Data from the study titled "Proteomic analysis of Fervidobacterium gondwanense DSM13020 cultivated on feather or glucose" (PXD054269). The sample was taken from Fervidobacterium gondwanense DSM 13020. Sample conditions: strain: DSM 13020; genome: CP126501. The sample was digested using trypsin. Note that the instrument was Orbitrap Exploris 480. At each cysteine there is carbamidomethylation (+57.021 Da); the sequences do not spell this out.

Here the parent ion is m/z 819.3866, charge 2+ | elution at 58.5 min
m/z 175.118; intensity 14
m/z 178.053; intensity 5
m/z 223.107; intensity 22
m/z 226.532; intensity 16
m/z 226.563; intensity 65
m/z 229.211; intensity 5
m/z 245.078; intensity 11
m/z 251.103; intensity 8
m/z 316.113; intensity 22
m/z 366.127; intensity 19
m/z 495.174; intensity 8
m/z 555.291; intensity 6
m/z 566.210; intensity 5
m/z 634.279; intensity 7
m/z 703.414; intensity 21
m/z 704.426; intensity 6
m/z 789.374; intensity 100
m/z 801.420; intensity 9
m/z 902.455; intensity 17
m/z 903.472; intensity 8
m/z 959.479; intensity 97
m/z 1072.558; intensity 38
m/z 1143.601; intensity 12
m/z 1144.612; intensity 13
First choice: SYDEALGLPTEESAR (very high)
Monoisotopic mass: 1636.7580 Da | Precursor mass error: +0.4 ppm | Matched intensity: 72% | Protein: methylmalonyl-CoA mutase (SAMN02745226_00268, A0A1M7RX91) | Position in protein: 362-376 | Taxon: Fervidobacterium gondwanense | Peptide ends: one end was not made by the enzyme | Order not shown by the fragments: S1-Y2, P9-A14
What each peak is:
175.118  y1 +R
789.374  y7
902.455  y8 +L
959.479  y9 +G
1072.558  y10 +L
1143.601  y11 +A
251.103  b2 +SY
366.127  b3 +D
495.174  b4 +E
566.210  b5 +A
223.107  a2
245.078  int(DE)
316.113  int(DEA)
1144.612  y11 13C